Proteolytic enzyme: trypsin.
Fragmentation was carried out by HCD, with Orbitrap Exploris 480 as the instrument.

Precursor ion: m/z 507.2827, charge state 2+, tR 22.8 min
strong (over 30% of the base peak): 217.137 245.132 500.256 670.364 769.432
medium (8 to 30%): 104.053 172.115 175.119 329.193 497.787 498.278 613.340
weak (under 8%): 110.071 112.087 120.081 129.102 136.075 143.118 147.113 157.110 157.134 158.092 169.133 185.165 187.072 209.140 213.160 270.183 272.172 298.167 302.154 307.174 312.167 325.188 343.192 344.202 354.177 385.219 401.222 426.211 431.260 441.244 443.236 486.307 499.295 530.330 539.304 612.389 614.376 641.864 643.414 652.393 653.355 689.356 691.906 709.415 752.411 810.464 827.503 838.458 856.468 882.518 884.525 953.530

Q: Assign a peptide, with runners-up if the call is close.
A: MIVGLGNPGR (99%)

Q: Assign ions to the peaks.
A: imm(M) (104.053), imm(R-NH3) (112.087), y1-H2O (157.110), y1-NH3 (158.092), y1 (175.119), int. IV-CO (185.165), int. IV (213.160), a2 (217.137), b2 (245.132), int. IVG (270.183), y6++ (307.174), y3-NH3 (312.167), y3 (329.193), b3 (344.202), y8++ (385.219), b4 (401.222), y4-NH3 (426.211), y4 (443.236), p-H2O++ (498.278), y5 (500.256), y6 (613.340), y7 (670.364), y8-NH3 (752.411), y8 (769.432), y9 (882.518)
Looks chimeric with: RWPVLGER/2 at m/z 506.79, with b5 (652.393), b6 (709.415), b7 (838.458), y7 (856.468)